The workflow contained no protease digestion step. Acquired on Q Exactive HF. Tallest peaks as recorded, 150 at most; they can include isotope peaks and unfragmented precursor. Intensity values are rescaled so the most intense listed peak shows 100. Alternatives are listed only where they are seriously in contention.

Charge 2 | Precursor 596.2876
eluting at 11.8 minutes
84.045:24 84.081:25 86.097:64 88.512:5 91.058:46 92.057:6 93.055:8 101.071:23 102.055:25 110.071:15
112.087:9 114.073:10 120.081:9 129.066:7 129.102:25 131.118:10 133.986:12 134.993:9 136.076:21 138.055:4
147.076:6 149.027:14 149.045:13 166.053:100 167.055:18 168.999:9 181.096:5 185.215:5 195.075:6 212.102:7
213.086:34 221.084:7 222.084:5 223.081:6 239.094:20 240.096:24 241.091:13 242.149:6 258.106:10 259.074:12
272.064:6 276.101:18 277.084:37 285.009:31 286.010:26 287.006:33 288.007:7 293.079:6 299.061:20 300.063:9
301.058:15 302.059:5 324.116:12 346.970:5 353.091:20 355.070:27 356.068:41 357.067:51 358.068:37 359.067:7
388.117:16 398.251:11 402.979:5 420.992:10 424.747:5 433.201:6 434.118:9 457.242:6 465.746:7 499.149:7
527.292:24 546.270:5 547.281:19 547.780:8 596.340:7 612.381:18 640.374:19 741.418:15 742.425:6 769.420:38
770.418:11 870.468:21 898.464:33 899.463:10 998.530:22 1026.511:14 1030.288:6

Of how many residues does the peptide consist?
Number of residues: 9.

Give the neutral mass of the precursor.
1190.561 Da [(m/z − 1.00728) × 2].

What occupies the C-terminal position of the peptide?
Methionine, i.e. M.

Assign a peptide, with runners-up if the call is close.
LQRELEEQM[Oxidation]
Confidence: 99%
Other candidates: none

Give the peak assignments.
166.053: y1, 86.097: immonium L/I, 769.420: b6, 277.084: y2-NH3, 898.464: b7, 102.055: immonium E, 84.045: immonium E-H2O, 527.292: b4, 101.071: immonium Q, 998.530: a8, 870.468: a7, 640.374: b5, 276.101: y2-H2O, 167.055: y1 iso1, 612.381: a5, 1026.511: b8, 770.418: b6 iso1, 398.251: b3, 899.463: b7 iso1, 112.087: immonium R-NH3, 242.149: b2

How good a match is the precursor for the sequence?
The m/z calculates to 596.2873, so the error is +0.4 ppm.

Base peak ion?
It is y1 at m/z 166.053: the last residue (M), charge 1+.